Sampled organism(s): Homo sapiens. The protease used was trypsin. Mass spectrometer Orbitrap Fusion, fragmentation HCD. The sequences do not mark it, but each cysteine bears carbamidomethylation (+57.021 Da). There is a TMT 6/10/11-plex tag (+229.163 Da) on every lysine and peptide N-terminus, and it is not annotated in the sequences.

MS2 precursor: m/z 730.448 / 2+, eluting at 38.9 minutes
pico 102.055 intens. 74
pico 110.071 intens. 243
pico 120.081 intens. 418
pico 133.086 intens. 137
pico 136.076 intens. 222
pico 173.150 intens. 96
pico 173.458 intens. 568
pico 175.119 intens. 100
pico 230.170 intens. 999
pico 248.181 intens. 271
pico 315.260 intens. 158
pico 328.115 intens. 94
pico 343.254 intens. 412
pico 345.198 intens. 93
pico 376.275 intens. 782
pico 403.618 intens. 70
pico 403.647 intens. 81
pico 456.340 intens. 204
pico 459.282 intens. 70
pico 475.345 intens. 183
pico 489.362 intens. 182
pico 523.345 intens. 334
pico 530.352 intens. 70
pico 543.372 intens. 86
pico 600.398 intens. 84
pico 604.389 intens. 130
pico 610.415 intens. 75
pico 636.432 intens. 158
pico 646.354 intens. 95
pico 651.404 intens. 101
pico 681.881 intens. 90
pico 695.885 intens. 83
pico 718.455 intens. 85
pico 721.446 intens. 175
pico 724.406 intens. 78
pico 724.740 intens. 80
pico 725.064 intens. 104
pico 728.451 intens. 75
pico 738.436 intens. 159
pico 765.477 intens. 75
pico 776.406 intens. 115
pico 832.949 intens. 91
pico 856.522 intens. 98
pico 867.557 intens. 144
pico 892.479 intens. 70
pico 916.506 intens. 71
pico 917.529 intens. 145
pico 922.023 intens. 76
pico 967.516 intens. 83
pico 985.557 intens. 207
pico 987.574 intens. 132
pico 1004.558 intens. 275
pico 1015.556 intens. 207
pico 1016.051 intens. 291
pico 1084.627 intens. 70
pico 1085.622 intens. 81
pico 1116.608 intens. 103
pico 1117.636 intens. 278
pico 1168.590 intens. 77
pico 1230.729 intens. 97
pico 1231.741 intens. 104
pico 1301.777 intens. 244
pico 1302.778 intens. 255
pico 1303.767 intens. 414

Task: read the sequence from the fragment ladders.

The precursor is at m/z 730.448, its charge is 2+, and its neutral mass is 1458.881 Da.

y fragments, read from the C-terminus, starting with one water and one proton (19.018):
y1 376.275: +357.257 = K(+229.16)
y2 475.345: +99.070 = V
y3 604.389: +129.044 = E
y? 917.529: +313.140 = residues not identified by this step
y? 1004.558: +87.029 = S
y? 1117.636: +113.078 = L/I
The gap from the last y ion to the whole peptide (MH+) is 342.25, which corresponds to L/I with the terminal +229.16

Reading from the N-terminal end, the b series starts at a proton (1.007):
b1 343.254: +342.247 = L/I with the terminal +229.16
b2 456.340: +113.086 = L/I
b3 543.372: +87.032 = S
b4 600.398: +57.026 = G
b5 728.451: +128.053 = Q
b6 856.522: +128.071 = Q
b7 985.557: +129.035 = E
b8 1084.627: +99.070 = V
What is left from the last b ion to MH+ less water: 357.25 = K(+229.16)

The spectrum matches LLSGQQEVK, whose calculated mass is 1458.881 Da. The mass differences alone cannot distinguish L from I.

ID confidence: firm
What each peak is: immonium E at 102.055, intact tag at 230.170, a1 at 315.260, b1 at 343.254, y1 at 376.275, b2 at 456.340, y2 at 475.345, b3 at 543.372, b4 at 600.398, y3 at 604.389, precursor-H2O 2+ at 721.446, b5 at 728.451, b6 at 856.522, y6 at 917.529, b7 at 985.557, y7 at 1004.558, b8 at 1084.627, b8 isotope at 1085.622, y8 at 1117.636